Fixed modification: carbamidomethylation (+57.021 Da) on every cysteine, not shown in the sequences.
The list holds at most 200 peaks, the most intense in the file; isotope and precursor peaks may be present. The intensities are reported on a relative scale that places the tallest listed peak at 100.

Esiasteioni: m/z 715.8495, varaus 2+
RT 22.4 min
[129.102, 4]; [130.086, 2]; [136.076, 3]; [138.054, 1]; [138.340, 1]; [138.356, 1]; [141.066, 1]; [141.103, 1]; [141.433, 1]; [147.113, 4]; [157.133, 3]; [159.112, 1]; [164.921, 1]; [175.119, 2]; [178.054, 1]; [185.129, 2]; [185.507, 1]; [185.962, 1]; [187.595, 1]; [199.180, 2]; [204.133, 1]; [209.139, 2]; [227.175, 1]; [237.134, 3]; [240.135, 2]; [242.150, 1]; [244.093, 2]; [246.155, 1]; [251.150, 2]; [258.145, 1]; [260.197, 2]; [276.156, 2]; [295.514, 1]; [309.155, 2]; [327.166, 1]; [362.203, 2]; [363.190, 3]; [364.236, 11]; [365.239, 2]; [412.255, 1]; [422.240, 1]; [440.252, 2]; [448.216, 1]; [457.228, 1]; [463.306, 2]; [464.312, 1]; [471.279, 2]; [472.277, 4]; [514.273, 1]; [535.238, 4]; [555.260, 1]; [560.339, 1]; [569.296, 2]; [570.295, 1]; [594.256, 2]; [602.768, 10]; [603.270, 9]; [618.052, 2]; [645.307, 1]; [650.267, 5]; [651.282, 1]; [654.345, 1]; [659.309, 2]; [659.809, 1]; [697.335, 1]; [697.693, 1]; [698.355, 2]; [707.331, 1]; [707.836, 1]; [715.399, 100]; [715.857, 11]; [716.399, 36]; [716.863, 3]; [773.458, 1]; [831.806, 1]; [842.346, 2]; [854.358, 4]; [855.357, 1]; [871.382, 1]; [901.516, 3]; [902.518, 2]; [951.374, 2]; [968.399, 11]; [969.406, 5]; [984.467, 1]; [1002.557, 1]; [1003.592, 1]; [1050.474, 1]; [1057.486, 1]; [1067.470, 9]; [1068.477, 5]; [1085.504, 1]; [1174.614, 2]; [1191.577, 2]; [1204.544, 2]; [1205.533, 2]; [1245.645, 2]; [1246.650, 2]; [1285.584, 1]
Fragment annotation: 147.113 y1 +K, 276.156 y2 +E, 363.190 y3 +S, 535.238 y5 +GD, 650.267 y6 +N(+0.98), 854.358 y8 +GF, 968.399 y9 +N, 1067.470 y10 +V, 602.768 y11^2 +H, 659.309 y12^2 +L, 227.175 b2 +IL, 364.236 b3 +H, 463.306 b4 +V, 129.102 y1-H2O, 130.086 y1-NH3, 258.145 y2-H2O, 951.374 y9-NH3, 594.256 y11-NH3^2, 199.180 a2, 707.331 precursor-NH3^2, 715.857 precursor^2, 209.139 HV-CO internal, 237.134 HV internal, 251.150 LH internal, 365.239 b3 isotope, 464.312 b4 isotope, 603.270 y11^2 isotope, 659.809 y12^2 isotope, 707.836 precursor-NH3^2 isotope, 855.357 y8 isotope, 969.406 y9 isotope, 1068.477 y10 isotope
Sequence: ILHVNGFN(+0.98)GDSEK (firm, 99%)
Mods: deamidation on N8
Elemental formula: C62H95N17O22
Calculated monoisotopic mass: 1429.6838 Da
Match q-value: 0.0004
Protein: Isoform Gnas-2 of Guanine nucleotide-binding protein G(s) subunit alpha isoforms short (GNAS, P63092-2)
Location: 62-74
Neutral mass: 1429.684 Da

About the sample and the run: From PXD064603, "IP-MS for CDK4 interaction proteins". Organism(s): Homo sapiens. Sample conditions: strain: HEK-293T; material: cells; genotype: Flag-CDK4 overexpression; treatment: anti-Flag immunoprecipitation; time: 48 h after transfection; extract: Flag M2-agarose pull-down, SDS-PAGE. For digestion, trypsin was used. Run on Orbitrap Fusion Lumos, fragmented with HCD.